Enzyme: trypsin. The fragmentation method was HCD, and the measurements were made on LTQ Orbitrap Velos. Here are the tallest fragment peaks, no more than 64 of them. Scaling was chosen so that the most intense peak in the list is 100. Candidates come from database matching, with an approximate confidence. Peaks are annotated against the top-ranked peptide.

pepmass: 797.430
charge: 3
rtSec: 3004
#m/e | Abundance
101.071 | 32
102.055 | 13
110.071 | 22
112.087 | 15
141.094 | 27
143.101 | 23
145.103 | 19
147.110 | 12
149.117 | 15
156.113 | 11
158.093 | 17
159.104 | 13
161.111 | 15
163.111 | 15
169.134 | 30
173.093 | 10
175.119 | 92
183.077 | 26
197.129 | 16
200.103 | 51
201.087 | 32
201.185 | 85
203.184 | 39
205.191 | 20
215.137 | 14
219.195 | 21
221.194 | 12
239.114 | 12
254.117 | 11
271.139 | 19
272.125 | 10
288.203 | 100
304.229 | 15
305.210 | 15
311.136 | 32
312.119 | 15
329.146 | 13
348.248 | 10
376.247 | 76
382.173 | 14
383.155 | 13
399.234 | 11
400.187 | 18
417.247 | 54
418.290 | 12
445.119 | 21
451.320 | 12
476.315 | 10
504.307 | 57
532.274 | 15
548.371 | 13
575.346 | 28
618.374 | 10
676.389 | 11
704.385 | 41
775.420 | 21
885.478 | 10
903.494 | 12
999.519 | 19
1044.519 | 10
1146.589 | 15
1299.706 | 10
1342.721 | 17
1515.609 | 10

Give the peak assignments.
175.119	y1
288.203	y2
417.247	y3
532.274	y4
376.247	b1
504.307	b2
575.346	b3
704.385	b4
775.420	b5
903.494	b6
158.093	y1-NH3
399.234	y3-H2O
999.519	y8-NH3
1146.589	y9-NH3
1342.721	y11-NH3
885.478	b6-H2O
476.315	a2
676.389	a4
169.134	internal PV-CO
173.093	internal AE-CO
183.077	internal AE-H2O
197.129	internal PV
200.103	internal QA
201.087	internal AE
215.137	internal TL
254.117	internal AEA-H2O
272.125	internal AEA
311.136	internal QAE-H2O
329.146	internal QAE
400.187	internal QAEA
101.071	imm Q
102.055	imm E
112.087	imm R-NH3
305.210	whole tag

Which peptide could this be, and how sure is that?
(itraq8)-AQAEAQQPVFNTLRDELR
Certainty: 0.99
Could also be: none

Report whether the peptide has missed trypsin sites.
The chain stayed uncut after R14, which makes 1.